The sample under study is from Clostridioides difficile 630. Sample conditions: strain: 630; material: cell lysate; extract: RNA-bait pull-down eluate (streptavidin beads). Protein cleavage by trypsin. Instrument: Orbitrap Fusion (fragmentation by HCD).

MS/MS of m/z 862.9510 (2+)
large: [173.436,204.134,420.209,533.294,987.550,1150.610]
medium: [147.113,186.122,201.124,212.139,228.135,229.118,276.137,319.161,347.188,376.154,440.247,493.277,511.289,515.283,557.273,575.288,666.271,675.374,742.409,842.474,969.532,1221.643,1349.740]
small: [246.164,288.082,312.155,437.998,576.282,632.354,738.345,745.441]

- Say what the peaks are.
  y1 +K 147.113, y2 +G 204.134, y3 +D 319.161, y4 +T 420.209, y5 +L 533.294, y6 +V 632.354, y7 +L 745.441, y10 +GAN 987.550, y11 +Y 1150.610, y12 +A 1221.643, y13 +K 1349.740, y13(2+) 675.374, b2 +DL 229.118, b3 +M[+15.9949] 376.154, b5 +KA 575.288, b6 +Y 738.345, y2-18 186.122, y5-18 515.283, y8-17 842.474, y10-18 969.532, b3-64 312.155, b4-64 440.247, b5-64 511.289, b5-18 557.273, a2 201.124, int(NL) 228.135, int(M[+15.9949]K) 276.137

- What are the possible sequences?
  DLM[+15.9949]KAYGANLVLTDGK (near certain, 99%)

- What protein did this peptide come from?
  Cysteine synthase (cysK, Q186F0), residues 104 to 119.

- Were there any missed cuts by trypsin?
  Missed after K4; count 1.